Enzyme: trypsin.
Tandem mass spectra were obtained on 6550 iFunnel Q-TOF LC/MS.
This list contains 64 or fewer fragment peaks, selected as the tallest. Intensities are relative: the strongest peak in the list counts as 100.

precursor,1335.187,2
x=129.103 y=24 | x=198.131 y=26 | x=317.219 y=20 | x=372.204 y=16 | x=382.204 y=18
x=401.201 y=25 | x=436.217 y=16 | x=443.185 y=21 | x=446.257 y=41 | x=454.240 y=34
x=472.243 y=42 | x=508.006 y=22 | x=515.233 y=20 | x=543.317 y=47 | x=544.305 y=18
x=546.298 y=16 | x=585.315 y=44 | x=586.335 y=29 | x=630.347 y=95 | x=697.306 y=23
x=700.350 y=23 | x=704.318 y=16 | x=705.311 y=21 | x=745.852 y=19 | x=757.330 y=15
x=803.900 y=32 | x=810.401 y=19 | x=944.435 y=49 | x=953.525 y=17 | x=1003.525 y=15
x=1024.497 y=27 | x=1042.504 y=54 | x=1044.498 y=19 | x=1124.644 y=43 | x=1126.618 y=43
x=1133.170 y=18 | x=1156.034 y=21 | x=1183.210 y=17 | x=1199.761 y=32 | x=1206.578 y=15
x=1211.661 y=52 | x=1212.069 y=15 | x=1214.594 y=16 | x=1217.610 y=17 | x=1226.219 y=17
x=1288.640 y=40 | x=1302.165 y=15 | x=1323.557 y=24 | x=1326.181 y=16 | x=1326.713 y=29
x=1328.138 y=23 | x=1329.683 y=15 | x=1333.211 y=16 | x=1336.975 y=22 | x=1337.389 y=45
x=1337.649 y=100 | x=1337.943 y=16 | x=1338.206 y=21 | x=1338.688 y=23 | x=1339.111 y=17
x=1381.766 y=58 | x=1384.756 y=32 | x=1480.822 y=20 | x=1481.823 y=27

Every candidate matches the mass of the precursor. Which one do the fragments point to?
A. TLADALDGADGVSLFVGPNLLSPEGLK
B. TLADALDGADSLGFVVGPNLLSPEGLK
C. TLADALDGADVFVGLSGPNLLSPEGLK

Candidate C: TLADALDGADVFVGLSGPNLLSPEGLK.

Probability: 0.99
Labelled peaks: 630.347 y6, 1381.766 y14, 1042.504 b11, 1211.661 y12, 543.317 y5, 585.315 b6, 1124.644 y11, 472.243 b5, 446.257 y4, 1288.640 b13, 1326.713 prec-NH3^2, 1024.497 b11-H2O, 1481.823 y15+i, 401.201 b4, 129.103 y1-H2O, 700.350 b7, 1480.822 y15, 317.219 y3, 810.401 b9-H2O, 953.525 y9-NH3, 1326.181 prec-H2O^2